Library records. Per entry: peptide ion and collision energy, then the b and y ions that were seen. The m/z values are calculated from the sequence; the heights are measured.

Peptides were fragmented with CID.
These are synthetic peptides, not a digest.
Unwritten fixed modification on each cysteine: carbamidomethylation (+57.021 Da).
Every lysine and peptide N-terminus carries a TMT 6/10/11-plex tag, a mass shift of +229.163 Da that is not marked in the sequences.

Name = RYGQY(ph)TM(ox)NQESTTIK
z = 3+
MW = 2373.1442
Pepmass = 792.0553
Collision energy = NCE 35
	367.711|6 = b4^2
	376.276|72 = y1
	386.271|17 = b1
	489.360|75 = y2
	518.298|1 = y7^2
	539.750|9 = b6^2
	549.335|10 = b2
	575.319|1 = y8^2
	590.407|81 = y3
	606.356|7 = b3
	613.267|17 = b7^2
	648.837|3 = y9^2
	670.289|41 = b8^2
	691.455|52 = y4
	699.361|2 = y10^2
	734.415|100 = b4
	778.487|92 = y5
	798.839|28 = b10^2
	842.355|27 = b11^2
	884.905|15 = y12^2
	892.879|2 = b12^2
	907.530|60 = y6
	913.416|7 = y13^2
	943.403|5 = b13^2
	977.444|17 = b5
	994.947|14 = y14^2
	999.945|18 = b14^2
	1035.588|13 = y7
	1078.492|17 = b6
	1149.631|14 = y8
	1225.527|4 = b7
	1296.667|2 = y9
	1339.570|2 = b8
	1397.714|1 = y10
	1467.629|1 = b9
	1596.672|1 = b10
	1640.744|1 = y11